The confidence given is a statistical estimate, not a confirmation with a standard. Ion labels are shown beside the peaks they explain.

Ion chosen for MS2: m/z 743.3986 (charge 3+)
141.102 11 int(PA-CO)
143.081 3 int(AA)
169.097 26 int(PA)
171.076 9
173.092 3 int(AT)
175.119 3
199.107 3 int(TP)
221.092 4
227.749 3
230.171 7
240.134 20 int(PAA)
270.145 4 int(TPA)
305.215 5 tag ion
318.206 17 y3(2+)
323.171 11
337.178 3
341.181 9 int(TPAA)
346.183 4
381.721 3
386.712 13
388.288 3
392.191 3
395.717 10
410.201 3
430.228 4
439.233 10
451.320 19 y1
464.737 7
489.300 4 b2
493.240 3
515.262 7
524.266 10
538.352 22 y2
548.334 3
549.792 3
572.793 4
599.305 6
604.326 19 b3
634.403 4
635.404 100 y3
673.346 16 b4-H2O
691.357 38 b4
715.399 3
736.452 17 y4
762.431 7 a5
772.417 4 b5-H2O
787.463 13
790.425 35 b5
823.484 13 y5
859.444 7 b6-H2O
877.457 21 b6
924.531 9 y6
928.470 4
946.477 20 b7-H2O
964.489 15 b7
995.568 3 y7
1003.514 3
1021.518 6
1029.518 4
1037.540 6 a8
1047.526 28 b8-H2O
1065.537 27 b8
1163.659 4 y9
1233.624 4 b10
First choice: [TMTpro]-PSDSVSSTPAATSTPSK[TMTpro] (very strong, 99%)
Modifications: a TMTpro tag on the N-terminus and a TMTpro tag on K17 | Intensity explained: 76% | Bond coverage: 14 of 16 | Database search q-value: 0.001 | Species: Homo sapiens | Precursor neutral mass: 2227.174 Da | Order not fixed by the main ion series: P1-S2, P9-A10

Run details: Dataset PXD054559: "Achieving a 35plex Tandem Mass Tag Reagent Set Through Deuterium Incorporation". Sample from Homo sapiens. Conditions of this sample: material: cells. Digested with trypsin. Fragmentation was carried out by HCD.